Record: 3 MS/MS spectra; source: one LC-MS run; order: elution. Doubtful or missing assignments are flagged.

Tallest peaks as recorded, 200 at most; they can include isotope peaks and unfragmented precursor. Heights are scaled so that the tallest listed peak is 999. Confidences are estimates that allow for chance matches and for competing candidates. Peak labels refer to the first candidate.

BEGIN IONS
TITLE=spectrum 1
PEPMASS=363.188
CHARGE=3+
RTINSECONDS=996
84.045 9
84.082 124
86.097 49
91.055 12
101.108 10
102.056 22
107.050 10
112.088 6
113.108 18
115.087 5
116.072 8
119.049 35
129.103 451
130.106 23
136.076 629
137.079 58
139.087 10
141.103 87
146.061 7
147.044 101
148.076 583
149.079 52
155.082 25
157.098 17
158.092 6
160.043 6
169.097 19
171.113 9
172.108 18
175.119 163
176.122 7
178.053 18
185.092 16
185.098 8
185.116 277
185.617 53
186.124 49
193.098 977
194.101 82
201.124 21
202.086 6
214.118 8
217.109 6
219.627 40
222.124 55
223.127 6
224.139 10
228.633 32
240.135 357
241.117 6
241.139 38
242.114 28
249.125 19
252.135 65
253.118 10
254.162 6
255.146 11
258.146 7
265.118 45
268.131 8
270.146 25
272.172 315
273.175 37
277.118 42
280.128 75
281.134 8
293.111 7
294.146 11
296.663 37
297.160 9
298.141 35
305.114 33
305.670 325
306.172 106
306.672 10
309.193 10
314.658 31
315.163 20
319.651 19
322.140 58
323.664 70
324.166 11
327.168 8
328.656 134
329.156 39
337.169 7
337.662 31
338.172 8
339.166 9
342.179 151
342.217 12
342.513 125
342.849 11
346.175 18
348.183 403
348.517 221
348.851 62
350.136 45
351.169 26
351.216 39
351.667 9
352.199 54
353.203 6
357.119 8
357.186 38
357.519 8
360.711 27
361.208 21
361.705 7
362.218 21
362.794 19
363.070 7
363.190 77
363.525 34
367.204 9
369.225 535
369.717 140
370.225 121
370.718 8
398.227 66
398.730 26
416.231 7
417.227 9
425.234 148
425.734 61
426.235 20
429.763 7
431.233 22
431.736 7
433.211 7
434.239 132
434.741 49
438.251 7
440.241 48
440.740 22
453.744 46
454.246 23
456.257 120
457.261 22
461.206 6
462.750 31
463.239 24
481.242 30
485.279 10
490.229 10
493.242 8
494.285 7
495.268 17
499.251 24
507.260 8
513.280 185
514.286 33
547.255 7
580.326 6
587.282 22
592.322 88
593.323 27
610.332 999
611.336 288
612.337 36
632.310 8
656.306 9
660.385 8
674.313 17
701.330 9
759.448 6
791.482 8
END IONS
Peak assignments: y1 (175.119); y2 (272.172); y3 (369.225); y3(2+) (185.116); y4 (456.257); y4(2+) (228.633); y5 (513.280); y6 (610.332); y6(2+) (305.670); y7(2+) (369.717); y8(2+) (434.239); b2 (350.136); b5 (632.310); y1-NH3 (158.092); y2-H2O (254.162); y2-NH3 (255.146); y3-H2O (351.216); y3-NH3 (352.199); y4-H2O (438.251); y4-H2O(2+) (219.627); y5-H2O (495.268); y6-H2O (592.322); y6-H2O(2+) (296.663); y7-H2O(2+) (360.711); y7-NH3(2+) (361.208); y8-H2O(2+) (425.234); b3-NH3 (461.206); b6-H2O (701.330); b6-H2O(2+) (351.169); a1 (193.098); a2 (322.140); precursor-H2O(3+) (357.186); precursor(3+) (363.190); int(PG) (155.082); int(SP-CO) (157.098); int(SP) (185.092); int(EK-H2O) (240.135); int(PGS) (242.114); int(EK) (258.146); int(PGSP) (339.166); E-H2O immonium (84.045); K-NH3 immonium (84.082); K immonium (101.108); E immonium (102.056); R-NH3 immonium (112.088); Y immonium (136.076); Y immonium+i (137.079); y1+i (176.122); y3(2+)+i (185.617); a1+i (194.101); int(EK-H2O)+i (241.139); y2+i (273.175); y6(2+)+i (306.172); y6(2+)+2i (306.672); y3-NH3+i (353.203); precursor-H2O(3+)+i (357.519); precursor(3+)+i (363.525); y3+i (370.225); y8-H2O(2+)+i (425.734); y8-H2O(2+)+2i (426.235); y8(2+)+i (434.741); y4+i (457.261); y5+i (514.286); y6-H2O+i (593.323); y6+i (611.336); y6+2i (612.337)
Assignment: (cam)-YEKPGSPPR
Reliability: 0.55
Alternatives: YE(cam)KPGSPPR (0.15); something else (0.30)
These differ only in where the modification sits.

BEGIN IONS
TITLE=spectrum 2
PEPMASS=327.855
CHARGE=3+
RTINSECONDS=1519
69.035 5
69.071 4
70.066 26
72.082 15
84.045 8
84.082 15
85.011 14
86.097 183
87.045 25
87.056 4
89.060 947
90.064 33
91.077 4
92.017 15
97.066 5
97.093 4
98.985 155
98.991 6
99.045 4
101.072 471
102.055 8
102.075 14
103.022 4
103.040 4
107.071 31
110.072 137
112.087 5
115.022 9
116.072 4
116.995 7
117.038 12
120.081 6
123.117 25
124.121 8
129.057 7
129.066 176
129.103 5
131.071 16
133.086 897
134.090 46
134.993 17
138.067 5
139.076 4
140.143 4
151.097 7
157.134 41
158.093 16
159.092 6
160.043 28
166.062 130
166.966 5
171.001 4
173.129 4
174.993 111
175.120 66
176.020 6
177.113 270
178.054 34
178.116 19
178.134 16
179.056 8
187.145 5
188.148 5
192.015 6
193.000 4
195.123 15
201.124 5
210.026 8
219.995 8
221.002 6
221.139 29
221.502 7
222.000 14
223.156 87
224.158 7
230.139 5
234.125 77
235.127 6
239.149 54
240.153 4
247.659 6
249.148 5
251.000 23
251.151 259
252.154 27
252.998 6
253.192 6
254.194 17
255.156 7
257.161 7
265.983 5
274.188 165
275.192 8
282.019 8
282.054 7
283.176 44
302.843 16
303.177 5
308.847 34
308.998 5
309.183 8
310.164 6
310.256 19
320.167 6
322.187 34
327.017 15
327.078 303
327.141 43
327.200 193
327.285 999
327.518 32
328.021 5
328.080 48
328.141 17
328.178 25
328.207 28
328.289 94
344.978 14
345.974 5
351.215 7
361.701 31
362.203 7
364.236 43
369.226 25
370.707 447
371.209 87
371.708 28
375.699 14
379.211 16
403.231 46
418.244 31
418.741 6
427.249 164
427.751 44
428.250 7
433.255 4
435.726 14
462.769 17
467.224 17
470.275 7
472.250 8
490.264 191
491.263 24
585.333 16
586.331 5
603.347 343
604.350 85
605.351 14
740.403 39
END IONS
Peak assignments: y1 (175.120); y2 (274.188); y3 (403.231); y4 (490.264); y5 (603.347); y6 (740.403); y6(2+) (370.707); y7(2+) (427.249); y8(2+) (462.769); y8(3+) (308.847); b2 (129.066); b4 (379.211); y1-NH3 (158.093); y2-NH3 (257.161); y4-H2O (472.250); y5-H2O (585.333); y6-H2O(2+) (361.701); y7-H2O(2+) (418.244); y7-NH3(2+) (418.741); a2 (101.072); a4 (351.215); int(LS-CO) (173.129); int(LS) (201.124); int(IH-CO) (223.156); int(IH) (251.151); int(AIH) (322.187); int(IHL) (364.236); int(HLSE) (467.224); V immonium (72.082); E-H2O immonium (84.045); L/I immonium (86.097); E immonium (102.055); H immonium (110.072); R-NH3 immonium (112.087); a2+i (102.075); int(IH-CO)+i (224.158); int(IH)+i (252.154); y2+i (275.192); y8(3+)+i (309.183); y6-H2O(2+)+i (362.203); y6(2+)+i (371.209); y6(2+)+2i (371.708); y7(2+)+i (427.751); y7(2+)+2i (428.250); y4+i (491.263); y5-H2O+i (586.331); y5+i (604.350); y5+2i (605.351)
Assignment: GAIHLSEVR
Reliability: 0.99
Modified residues: none
Formula: C42H72N14O13
Cleavages seen: 8 of 8
Termini: one end was not made by the enzyme

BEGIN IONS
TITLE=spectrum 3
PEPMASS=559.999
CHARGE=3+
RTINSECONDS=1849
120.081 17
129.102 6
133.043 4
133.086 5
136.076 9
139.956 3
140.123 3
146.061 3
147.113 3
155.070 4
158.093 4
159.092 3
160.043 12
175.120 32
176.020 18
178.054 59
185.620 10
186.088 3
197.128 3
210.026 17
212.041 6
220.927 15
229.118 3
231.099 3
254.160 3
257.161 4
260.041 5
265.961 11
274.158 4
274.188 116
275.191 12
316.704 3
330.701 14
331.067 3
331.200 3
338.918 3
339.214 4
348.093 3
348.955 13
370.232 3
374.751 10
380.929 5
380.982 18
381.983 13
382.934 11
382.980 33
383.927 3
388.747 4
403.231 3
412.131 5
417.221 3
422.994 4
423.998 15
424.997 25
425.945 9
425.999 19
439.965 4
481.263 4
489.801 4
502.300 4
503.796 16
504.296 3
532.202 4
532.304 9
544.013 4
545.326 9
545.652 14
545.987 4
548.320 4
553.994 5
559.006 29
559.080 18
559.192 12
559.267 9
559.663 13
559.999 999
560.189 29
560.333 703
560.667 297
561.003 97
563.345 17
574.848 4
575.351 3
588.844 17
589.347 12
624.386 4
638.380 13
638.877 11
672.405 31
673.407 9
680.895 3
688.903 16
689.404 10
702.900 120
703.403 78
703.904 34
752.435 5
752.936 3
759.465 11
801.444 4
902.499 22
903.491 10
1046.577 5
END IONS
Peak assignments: y1 (175.120); y2 (274.188); y3 (403.231); y4 (502.300); y6 (672.405); y7 (801.444); y8 (902.499); b3 (370.232); b3(2+) (185.620); b6(2+) (339.214); b7(2+) (388.747); b9(2+) (503.796); b10(2+) (532.304); b11(2+) (588.844); b12(2+) (638.380); b13(2+) (702.900); b14(2+) (752.435); y1-NH3 (158.093); y2-NH3 (257.161); b5-NH3 (563.345); b6-NH3(2+) (330.701); b7-NH3 (759.465); b10-NH3 (1046.577); precursor-H2O(3+) (553.994); precursor(3+) (559.999); int(PV) (197.128); int(VE) (229.118); int(TE) (231.099); int(RP) (254.160); y2+i (275.191); b6-NH3(2+)+i (331.200); b9(2+)+i (504.296); precursor(3+)+i (560.333); precursor(3+)+2i (560.667); precursor(3+)+3i (561.003); b11(2+)+i (589.347); b12(2+)+i (638.877); y6+i (673.407); b13(2+)+i (703.403); b13(2+)+2i (703.904); b14(2+)+i (752.936)
Assignment: GRRPLPVTEGLVEVR
Reliability: 0.99
Modified residues: none
Formula: C73H128N24O21
Cleavages seen: 10 of 14
Termini: one end was not made by the enzyme

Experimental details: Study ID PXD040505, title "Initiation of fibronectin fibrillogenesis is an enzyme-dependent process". Sample origin: Homo sapiens. The study asks whether fibronectin fibril formation starts with an enzyme-dependent step before force transmission, namely fibronectin oxidation by lysyl oxidase family members. Mass spectrometry was used to detect oxidation of lysine residues on fibronectin. Proteins reduced with DTT, alkylated with iodoacetamide, trypsin digested in solution or in gel; C18 desalting; reverse-phase nanoLC on a Reprosil capillary; Q Exactive Plus or HF, positive mode, top 10 or top 18 HCD; MaxQuant or Andromeda search with lysine oxidation as a variable modification. The digest was prepared with trypsin. The fragmentation method was HCD.